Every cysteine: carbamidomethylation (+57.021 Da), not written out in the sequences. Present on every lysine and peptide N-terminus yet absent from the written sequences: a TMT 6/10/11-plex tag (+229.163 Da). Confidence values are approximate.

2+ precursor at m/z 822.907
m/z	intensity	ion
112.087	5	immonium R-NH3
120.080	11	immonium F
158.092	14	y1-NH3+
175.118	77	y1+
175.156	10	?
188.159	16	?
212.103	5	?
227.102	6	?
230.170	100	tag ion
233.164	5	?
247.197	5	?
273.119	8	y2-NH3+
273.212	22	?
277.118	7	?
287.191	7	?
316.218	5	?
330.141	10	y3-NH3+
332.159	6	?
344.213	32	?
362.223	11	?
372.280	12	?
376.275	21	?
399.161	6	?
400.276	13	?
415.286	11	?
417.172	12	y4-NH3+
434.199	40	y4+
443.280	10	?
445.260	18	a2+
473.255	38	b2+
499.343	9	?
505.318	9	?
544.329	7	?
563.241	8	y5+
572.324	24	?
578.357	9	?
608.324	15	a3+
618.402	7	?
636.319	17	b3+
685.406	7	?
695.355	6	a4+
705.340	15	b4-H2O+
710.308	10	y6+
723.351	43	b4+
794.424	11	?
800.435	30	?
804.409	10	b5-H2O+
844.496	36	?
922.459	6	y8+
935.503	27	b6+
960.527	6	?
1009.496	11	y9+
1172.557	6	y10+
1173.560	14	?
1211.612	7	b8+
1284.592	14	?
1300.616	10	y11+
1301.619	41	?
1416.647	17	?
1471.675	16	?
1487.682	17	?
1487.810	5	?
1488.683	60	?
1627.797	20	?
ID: DQYSVIFESGDR [0.99]
Chemical formula: C69[13C]4H110N17[15N]O25
Matched intensity: 48%
Bonds covered: 8 of 11
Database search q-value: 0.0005
Taxon: Mus musculus
Observed mass: 1643.799 Da

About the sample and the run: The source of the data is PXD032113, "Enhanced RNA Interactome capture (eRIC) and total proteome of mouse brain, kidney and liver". The sample analysed here came from Mus musculus. Sample details: strain: C57BL/6J; genotype: wild type. Digestion: trypsin. The measurements were made on Orbitrap Fusion Lumos.